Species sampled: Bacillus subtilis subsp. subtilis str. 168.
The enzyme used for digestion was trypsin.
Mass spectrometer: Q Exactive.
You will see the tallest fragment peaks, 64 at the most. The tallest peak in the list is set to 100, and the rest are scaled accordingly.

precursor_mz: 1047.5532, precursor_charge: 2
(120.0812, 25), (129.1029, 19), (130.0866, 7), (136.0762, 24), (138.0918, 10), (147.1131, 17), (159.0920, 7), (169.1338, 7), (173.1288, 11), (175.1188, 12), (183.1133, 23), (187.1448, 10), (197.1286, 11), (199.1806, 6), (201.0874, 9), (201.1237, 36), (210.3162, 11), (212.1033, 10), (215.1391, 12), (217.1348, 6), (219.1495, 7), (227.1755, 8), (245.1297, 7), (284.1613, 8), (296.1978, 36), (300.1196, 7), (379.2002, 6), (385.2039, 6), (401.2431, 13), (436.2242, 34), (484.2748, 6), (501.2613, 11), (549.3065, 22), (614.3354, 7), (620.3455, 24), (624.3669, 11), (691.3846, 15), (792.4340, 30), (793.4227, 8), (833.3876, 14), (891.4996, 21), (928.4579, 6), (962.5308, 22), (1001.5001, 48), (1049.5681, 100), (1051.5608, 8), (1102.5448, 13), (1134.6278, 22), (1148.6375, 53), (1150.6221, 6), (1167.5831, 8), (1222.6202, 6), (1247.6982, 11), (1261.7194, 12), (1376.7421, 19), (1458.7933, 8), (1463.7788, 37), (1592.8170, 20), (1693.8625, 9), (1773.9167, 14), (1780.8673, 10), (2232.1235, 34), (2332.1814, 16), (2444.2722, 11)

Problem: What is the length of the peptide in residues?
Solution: Residues: 21.

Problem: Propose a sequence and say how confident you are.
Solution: VTLSTESDLVSAVTAALGTMK - 0.99

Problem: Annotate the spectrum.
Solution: y1-H2O at 129.1029; y1-NH3 at 130.0866; y1 at 147.1131; a2 at 173.1288; b2-H2O at 183.1133; int. TL-CO at 187.1448; int. TL-H2O at 197.1286; b2 at 201.1237; int. TL at 215.1391; b3-H2O at 296.1978; y3 at 379.2002; b4 at 401.2431; y4 at 436.2242; b5-H2O at 484.2748; y5 at 549.3065; y6 at 620.3455; y7 at 691.3846; y8 at 792.4340; b8 at 833.3876; y9 at 891.4996; b9-H2O at 928.4579; y10 at 962.5308; y11 at 1049.5681; y12 at 1148.6375; y13 at 1261.7194; y14 at 1376.7421; y15 at 1463.7788; y16 at 1592.8170; y17 at 1693.8625